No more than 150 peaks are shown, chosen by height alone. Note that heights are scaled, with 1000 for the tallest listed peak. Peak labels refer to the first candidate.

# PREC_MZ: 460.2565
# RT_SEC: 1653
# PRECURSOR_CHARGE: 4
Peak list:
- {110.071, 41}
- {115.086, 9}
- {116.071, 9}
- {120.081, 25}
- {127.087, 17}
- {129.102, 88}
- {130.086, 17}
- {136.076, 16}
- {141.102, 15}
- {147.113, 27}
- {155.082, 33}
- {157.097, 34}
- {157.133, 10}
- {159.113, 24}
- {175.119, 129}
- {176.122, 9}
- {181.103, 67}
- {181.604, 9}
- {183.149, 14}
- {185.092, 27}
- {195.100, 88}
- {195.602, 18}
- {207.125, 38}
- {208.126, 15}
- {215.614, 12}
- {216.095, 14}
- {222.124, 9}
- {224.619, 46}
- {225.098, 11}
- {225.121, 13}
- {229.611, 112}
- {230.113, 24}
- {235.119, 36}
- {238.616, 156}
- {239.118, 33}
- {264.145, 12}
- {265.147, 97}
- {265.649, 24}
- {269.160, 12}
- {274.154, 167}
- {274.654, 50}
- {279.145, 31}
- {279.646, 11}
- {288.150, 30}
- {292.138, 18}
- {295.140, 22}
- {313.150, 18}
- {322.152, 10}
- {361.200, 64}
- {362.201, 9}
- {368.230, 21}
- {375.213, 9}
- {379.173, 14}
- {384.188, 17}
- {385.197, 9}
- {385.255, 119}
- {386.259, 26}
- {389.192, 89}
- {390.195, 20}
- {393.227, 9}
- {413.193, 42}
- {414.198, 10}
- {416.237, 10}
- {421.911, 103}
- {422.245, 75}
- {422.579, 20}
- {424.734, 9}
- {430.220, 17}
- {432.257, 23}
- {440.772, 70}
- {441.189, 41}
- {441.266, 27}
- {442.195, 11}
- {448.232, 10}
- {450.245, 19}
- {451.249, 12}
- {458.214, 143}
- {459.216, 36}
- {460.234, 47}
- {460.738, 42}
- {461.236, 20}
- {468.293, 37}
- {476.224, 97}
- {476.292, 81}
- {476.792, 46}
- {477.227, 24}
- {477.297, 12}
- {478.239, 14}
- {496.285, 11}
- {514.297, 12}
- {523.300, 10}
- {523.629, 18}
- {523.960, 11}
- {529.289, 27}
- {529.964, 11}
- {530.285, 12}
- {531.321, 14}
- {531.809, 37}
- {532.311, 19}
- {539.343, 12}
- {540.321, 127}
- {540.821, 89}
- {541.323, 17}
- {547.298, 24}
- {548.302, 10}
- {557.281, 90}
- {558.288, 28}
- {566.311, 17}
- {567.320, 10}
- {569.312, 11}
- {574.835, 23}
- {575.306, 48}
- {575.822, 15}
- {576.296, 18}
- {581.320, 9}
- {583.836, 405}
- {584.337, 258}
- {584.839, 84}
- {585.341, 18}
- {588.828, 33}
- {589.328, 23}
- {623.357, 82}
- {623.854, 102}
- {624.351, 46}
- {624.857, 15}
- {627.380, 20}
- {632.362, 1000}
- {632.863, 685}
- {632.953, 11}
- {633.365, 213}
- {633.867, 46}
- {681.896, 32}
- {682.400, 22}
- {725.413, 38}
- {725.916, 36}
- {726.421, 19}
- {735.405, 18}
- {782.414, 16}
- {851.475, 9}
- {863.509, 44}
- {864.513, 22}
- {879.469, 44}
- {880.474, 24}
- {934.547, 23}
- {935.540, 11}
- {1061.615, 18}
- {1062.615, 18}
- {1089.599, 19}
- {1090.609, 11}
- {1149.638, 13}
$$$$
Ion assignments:
175.119  y1
385.255  y3
514.297  y4
627.380  y5
440.772  y7++
476.292  y8++
540.321  y9++
583.836  y10++
632.362  y11++
421.911  y11+++
681.896  y12++
725.413  y13++
155.082  b2
389.192  b4
195.100  b4++
476.224  b5
238.616  b5++
288.150  b6++
368.230  y3-NH3
496.285  y4-H2O
863.509  y7-NH3
432.257  y7-NH3++
934.547  y8-NH3
1061.615  y9-H2O
1062.615  y9-NH3
531.809  y9-NH3++
1149.638  y10-NH3
574.835  y10-H2O++
623.357  y11-H2O++
623.854  y11-NH3++
458.214  b5-H2O
229.611  b5-H2O++
557.281  b6-H2O
279.145  b6-H2O++
127.087  a2
361.200  a4
448.232  a5
157.097  internal-PS-CO
185.092  internal-PS
207.125  internal-PH-CO
225.098  internal-HS
235.119  internal-PH
292.138  internal-GPH
295.140  internal-PSQ-H2O
313.150  internal-PSQ
322.152  internal-PHS
379.173  internal-GPHS
384.188  internal-PSQA
110.071  Imm-H
176.122  y1 isotope
195.602  b4++ isotope
230.113  b5-H2O++ isotope
239.118  b5++ isotope
279.646  b6-H2O++ isotope
362.201  a4 isotope
386.259  y3 isotope
390.195  b4 isotope
422.245  y11+++ isotope
422.579  y11+++ 2nd isotope
459.216  b5-H2O isotope
476.792  y8++ isotope
477.227  b5 isotope
477.297  y8++ 2nd isotope
532.311  y9-NH3++ isotope
540.821  y9++ isotope
541.323  y9++ 2nd isotope
558.288  b6-H2O isotope
584.337  y10++ isotope
584.839  y10++ 2nd isotope
585.341  y10++ 3rd isotope
624.351  y11-NH3++ isotope
624.857  y11-NH3++ 2nd isotope
632.863  y11++ isotope
633.365  y11++ 2nd isotope
633.867  y11++ 3rd isotope
682.400  y12++ isotope
725.916  y13++ isotope
726.421  y13++ 2nd isotope
864.513  y7-NH3 isotope
Possible peptides:
1. PGPHSVPSQAPRLEPLR (prob. 99%)
Mods: none; Formula: C81H132N26O23; Calculated monoisotopic mass: 1836.9959 Da; Cleavages seen: 12 of 16

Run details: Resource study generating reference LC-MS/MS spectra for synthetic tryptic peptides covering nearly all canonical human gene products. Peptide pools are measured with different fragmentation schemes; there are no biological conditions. Sample conditions: run type: standard. How were the ions fragmented? By HCD. No biological sample was used; the peptides were synthesised.